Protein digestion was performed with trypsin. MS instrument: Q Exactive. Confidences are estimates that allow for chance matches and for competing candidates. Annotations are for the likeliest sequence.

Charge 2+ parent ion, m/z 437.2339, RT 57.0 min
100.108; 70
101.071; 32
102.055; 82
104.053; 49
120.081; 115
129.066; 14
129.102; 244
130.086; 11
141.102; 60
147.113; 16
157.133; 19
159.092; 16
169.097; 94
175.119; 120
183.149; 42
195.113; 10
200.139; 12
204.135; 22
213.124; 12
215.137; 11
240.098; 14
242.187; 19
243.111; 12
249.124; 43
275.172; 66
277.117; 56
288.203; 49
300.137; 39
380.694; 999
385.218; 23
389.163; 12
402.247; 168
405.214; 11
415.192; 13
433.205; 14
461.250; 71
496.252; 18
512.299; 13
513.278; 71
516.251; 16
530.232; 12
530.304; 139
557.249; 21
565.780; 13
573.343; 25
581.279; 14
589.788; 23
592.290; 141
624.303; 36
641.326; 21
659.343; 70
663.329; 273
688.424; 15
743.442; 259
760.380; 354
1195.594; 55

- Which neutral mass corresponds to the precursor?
  The neutral mass is 872.453 Da, from (m/z − 1.00728) × 2.

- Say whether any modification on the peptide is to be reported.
  No.

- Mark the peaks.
  * 147.113 = y1
* 204.135 = y2
* 275.172 = y3
* 461.250 = y4
* 592.290 = y5
* 663.329 = y6
* 760.380 = y7
* 380.694 = y7^2+
* 129.102 = y1-H2O
* 130.086 = y1-NH3
* 183.149 = a2
* 101.071 = int AG-CO
* 129.066 = int AG
* 141.102 = int PA-CO
* 169.097 = int PA
* 300.137 = int PAM
* 389.163 = int AMW
* 104.053 = imm(M)
* 159.092 = imm(W)

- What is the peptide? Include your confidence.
  IPAMWAGK, probability 0.90

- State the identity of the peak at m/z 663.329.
  The ion y6 accounts for m/z 663.329: the last 6 residues (AMWAGK), charge 1+.

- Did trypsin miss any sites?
  No missed sites.

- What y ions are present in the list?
  y1, y2, y3, y4, y5, y6 and y7.